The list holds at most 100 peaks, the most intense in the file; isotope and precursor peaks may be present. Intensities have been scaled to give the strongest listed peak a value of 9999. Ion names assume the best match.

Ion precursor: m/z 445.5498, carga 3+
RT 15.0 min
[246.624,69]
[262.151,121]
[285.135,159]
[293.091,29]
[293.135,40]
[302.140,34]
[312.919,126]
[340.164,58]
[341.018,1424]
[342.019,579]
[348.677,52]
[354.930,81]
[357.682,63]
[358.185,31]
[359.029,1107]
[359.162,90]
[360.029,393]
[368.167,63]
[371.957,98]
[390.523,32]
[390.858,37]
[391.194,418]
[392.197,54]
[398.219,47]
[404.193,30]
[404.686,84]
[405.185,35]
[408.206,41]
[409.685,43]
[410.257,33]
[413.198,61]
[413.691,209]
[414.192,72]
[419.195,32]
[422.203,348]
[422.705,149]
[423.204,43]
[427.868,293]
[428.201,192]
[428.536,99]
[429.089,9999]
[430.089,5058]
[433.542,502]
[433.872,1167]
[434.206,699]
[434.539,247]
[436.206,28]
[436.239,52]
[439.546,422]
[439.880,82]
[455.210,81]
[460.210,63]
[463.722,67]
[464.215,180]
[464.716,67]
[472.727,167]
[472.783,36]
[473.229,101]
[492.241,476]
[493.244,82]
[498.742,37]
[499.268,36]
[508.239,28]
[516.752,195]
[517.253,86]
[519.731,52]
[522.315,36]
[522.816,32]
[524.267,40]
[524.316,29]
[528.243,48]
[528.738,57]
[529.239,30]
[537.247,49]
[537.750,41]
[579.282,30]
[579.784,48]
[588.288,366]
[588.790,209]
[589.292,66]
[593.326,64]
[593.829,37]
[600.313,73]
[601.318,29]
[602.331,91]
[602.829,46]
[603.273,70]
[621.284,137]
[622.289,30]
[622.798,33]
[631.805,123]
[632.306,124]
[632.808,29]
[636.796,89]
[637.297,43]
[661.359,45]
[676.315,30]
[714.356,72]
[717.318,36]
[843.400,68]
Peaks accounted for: 262.15 (y2 +SR) | 391.19 (y3 +E) | 492.24 (y4 +T) | 246.62 (y4^2+) | 621.28 (y5 +E) | 368.17 (y6^2+ +N) | 285.14 (b2 +FH) | 398.22 (b3 +L) | 499.27 (b4 +T) | 600.31 (b5 +T) | 714.36 (b6 +N) | 357.68 (b6^2+) | 843.40 (b7 +E) | 422.20 (b7^2+) | 472.73 (b8^2+ +T) | 537.25 (b9^2+ +E) | 603.27 (y5-H2O) | 302.14 (y5-H2O^2+) | 717.32 (y6-H2O) | 359.16 (y6-H2O^2+) | 409.69 (y7-H2O^2+) | 460.21 (y8-H2O^2+) | 516.75 (y9-H2O^2+) | 348.68 (b6-H2O^2+) | 413.20 (b7-H2O^2+) | 413.69 (b7-NH3^2+) | 463.72 (b8-H2O^2+) | 464.22 (b8-NH3^2+) | 528.24 (b9-H2O^2+) | 528.74 (b9-NH3^2+) | 439.55 (precursor-H2O^3+) | 358.19 (b6^2+ isotope) | 392.20 (y3 isotope) | 414.19 (b7-NH3^2+ isotope) | 422.71 (b7^2+ isotope) | 423.20 (b7^2+ 2nd isotope) | 439.88 (precursor-H2O^3+ isotope) | 464.72 (b8-NH3^2+ isotope) | 473.23 (b8^2+ isotope) | 493.24 (y4 isotope) | 517.25 (y9-H2O^2+ isotope) | 529.24 (b9-NH3^2+ isotope) | 537.75 (b9^2+ isotope) | 601.32 (b5 isotope) | 622.29 (y5 isotope)
Candidates: {"FHLTTNETESR": "99%"}
Formula: C56H87N17O21 | Calculated mass: 1333.6262 Da | Precursor error: +1.0 ppm | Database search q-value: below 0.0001 | Measured neutral mass: 1333.628 Da | Stretches of unproven order: F1-H2, S10-R11

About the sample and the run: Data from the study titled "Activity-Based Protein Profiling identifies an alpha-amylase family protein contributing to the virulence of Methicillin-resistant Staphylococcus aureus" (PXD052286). The material is from Staphylococcus aureus. Live cells labelled with biotinylated probes (2 µM) or DMSO, lysed in RIPA, streptavidin enrichment, on-bead trypsin digestion, C18 cleanup; nanoLC C18 60 min gradient, Orbitrap Exploris 480 DDA Top20; Proteome Discoverer 2.5. Sample details: strain: USA300 JE2; material: cells; medium: tryptic soy agar with 100 mM MgCl2; time: 24 h growth; extract: streptavidin enrichment of probe-labelled proteins. Digestion enzyme: trypsin. Method used for fragmentation: CID.